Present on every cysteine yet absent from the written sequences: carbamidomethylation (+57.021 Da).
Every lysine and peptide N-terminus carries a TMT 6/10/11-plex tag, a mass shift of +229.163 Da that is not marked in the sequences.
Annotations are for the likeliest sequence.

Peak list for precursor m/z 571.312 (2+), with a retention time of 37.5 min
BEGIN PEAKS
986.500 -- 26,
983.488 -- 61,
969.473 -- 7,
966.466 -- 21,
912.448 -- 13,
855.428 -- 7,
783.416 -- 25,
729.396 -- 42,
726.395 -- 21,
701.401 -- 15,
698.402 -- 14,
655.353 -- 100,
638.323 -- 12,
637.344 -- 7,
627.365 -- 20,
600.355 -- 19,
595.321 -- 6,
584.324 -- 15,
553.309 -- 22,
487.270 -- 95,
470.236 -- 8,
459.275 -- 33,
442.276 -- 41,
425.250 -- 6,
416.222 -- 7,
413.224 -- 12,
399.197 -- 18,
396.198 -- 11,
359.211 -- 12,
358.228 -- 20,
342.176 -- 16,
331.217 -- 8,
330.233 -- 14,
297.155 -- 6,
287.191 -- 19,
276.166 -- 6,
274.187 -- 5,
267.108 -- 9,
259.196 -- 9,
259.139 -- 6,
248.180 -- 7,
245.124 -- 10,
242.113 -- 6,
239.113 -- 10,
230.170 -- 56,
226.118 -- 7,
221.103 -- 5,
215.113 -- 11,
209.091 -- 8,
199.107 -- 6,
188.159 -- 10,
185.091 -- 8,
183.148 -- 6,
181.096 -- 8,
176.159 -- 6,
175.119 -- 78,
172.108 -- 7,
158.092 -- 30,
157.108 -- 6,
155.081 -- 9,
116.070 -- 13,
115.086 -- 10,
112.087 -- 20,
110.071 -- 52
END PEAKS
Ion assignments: 175.119 y1; 416.222 y4; 855.428 y9; 287.191 b1; 358.228 b2; 487.270 b3; 584.324 b4; 655.353 b5; 726.395 b6; 783.416 b7; 157.108 y1-18; 158.092 y1-17; 245.124 y2-17; 342.176 y3-17; 399.197 y4-17; 470.236 y5-17; 638.323 y7-17; 637.344 b5-18; 259.196 a1; 330.233 a2; 459.275 a3; 627.365 a5; 698.402 a6; 155.081 internal GP; 185.091 internal PS; 226.118 internal AGP; 242.113 internal GPS; 297.155 internal PAAG; 112.087 imm(R-17); 230.170 intact tag
Top hit: GAEPAAGPSR, probability 0.99
Monoisotopic mass: 1140.6090 Da
Explained intensity: 58%
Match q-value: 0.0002
From protein: Rab11 family-interacting protein 5 (RAB11FIP5, Q9BXF6)
Protein positions: 6-15
Organism: Homo sapiens
Observed mass: 1140.609 Da

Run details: The sample comes from Homo sapiens. Sample details: strain: MIA PaCa-2; material: cells. The peptides result from digestion with trypsin. Instrument = Q Exactive.